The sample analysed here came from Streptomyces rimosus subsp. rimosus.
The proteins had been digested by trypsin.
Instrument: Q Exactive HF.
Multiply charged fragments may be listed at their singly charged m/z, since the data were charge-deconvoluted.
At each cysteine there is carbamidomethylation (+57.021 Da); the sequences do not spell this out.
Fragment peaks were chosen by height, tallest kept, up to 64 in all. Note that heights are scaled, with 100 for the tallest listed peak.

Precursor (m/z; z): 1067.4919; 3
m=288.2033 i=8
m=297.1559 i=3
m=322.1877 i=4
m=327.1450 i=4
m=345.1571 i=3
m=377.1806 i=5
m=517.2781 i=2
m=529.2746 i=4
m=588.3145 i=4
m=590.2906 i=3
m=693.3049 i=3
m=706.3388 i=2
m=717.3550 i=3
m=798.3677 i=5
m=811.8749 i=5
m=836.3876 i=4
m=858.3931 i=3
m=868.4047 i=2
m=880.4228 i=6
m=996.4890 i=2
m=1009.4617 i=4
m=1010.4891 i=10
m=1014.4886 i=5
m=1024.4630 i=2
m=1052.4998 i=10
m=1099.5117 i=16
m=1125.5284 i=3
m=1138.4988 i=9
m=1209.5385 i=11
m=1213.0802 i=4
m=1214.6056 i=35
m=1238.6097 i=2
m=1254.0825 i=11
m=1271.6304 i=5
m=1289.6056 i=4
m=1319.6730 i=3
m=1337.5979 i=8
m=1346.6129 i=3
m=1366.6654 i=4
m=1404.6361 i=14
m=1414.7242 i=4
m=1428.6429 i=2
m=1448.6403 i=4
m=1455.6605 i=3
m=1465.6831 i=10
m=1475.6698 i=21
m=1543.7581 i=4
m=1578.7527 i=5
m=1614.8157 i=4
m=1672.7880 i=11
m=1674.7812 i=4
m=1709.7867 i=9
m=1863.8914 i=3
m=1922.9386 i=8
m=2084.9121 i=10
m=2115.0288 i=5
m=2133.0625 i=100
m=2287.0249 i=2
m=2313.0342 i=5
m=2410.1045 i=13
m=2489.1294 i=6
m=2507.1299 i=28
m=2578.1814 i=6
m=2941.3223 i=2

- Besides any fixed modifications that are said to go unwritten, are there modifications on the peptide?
  The answer is yes: oxidation on M10.

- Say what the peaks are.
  {"288.20": "y2", "517.28": "y5", "588.31": "y6", "717.36": "y7", "811.87": "b15^2", "868.40": "b16^2", "880.42": "y8", "996.49": "b18^2", "1009.46": "y9", "1138.50": "y10", "1209.54": "y11", "1289.61": "b12", "1337.60": "y12", "1404.64": "b13", "1448.64": "y13-17", "1465.68": "y13", "1475.67": "b14", "1578.75": "y14", "1863.89": "b17", "2941.32": "y26-18"}

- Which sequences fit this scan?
  LAGGNHLHEM[Oxidation]NVDAFLQQAEEYEAGGDLR 98%